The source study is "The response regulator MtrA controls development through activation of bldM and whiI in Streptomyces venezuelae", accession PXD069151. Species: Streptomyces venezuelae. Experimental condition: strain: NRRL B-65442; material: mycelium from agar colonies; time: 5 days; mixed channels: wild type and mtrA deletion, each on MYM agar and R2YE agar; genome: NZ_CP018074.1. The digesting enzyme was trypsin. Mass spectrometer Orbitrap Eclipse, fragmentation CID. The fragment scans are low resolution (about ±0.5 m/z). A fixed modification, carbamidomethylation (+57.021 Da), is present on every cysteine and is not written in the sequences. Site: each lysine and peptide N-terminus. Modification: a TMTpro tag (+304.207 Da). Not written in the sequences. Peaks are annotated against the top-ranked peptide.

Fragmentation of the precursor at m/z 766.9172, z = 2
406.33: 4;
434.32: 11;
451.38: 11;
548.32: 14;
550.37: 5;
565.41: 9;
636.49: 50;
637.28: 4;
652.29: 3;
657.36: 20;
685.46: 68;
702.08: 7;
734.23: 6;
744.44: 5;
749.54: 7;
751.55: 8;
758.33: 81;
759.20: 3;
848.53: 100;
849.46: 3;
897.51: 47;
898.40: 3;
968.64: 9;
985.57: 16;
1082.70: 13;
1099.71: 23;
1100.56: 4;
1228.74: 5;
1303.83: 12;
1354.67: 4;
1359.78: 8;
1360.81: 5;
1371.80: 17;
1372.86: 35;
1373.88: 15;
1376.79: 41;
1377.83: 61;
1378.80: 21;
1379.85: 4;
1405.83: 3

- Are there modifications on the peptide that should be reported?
  No, nothing to report.

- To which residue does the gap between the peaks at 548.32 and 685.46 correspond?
  Subtraction gives 137.14, which matches the residue mass of histidine (H) (137.06).

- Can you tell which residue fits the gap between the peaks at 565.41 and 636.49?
  Spacing 71.08 -> alanine (A), residue mass 71.04.

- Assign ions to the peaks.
  451.38 [y1 +K]; 565.41 [y2 +N]; 636.49 [y3 +A]; 751.55 [y4 +D]; 848.53 [y5 +P]; 985.57 [y6 +H]; 1099.71 [y7 +N]; 550.37 [y7²⁺]; 434.32 [b1 +E]; 548.32 [b2 +N]; 685.46 [b3 +H]; 897.51 [b5 +PD]; 968.64 [b6 +A]; 406.33 [a1]; 657.36 [a3]; 1082.70 [b7 or y7-NH3]; 758.33 [precursor-H2O²⁺]; 849.46 [y5 iso1]; 898.40 [b5 iso1]; 1100.56 [y7 iso1]

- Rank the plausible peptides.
  ENHPDANK (confidence 99%)

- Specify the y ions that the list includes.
  y1, y2, y3, y4, y5, y6 and y7.

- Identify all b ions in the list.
  b1, b2, b3, b5 and b6.

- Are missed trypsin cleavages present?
  No missed cleavages.

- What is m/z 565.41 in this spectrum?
  mz=565.41; ion=y2; description=the last 2 residues (NK), charge 1+